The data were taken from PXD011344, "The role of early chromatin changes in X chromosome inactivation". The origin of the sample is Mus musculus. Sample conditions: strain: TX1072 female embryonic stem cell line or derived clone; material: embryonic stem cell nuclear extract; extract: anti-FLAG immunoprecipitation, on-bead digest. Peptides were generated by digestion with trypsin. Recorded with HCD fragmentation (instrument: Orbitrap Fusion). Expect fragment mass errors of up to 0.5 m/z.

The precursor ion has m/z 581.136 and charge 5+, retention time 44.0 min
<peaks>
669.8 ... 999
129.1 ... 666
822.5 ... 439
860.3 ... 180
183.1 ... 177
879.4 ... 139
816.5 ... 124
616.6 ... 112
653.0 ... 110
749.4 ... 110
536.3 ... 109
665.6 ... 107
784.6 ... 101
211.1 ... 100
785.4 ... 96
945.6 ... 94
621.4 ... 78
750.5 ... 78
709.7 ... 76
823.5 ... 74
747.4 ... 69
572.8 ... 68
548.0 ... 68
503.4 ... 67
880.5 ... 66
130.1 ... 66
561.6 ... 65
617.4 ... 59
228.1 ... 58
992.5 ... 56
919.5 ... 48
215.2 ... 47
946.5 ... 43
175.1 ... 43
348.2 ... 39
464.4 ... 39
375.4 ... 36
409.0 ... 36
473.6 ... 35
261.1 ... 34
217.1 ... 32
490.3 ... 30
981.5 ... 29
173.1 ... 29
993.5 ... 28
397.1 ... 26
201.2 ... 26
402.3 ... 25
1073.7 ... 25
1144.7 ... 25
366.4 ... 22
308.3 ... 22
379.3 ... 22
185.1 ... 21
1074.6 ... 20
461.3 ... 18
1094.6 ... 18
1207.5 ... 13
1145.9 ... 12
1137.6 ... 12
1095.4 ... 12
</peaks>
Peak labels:
ion	m/z
y1	175.1
b2-NH3	211.1
b2	228.1
b3-NH3	308.3
y3	402.3
y7(2+)	409.0
y4	503.4
y5	616.6
y5 isotope	617.4
b6	665.6
y20(3+)	784.6
y7	816.5
y21(3+)	822.5
y22(3+)	860.3
b15(2+)	879.4
y8	945.6
y8 isotope	946.5
y9	1073.7
y9 isotope	1074.6
y10	1144.7
y10 isotope	1145.9
Best candidate: VKPLLNSIRHEDELLAKEAELTKVR, 99%
Mods: none
Intensity explained: 33%
Bonds covered: 13 of 24
Source protein: Myosin-9 (Myh9, Q8VDD5)
Organism: Mus musculus
Observed mass: 2900.644 Da
Stretches of unproven order: V1-K2, S7-L15, A19-E20, K23-V24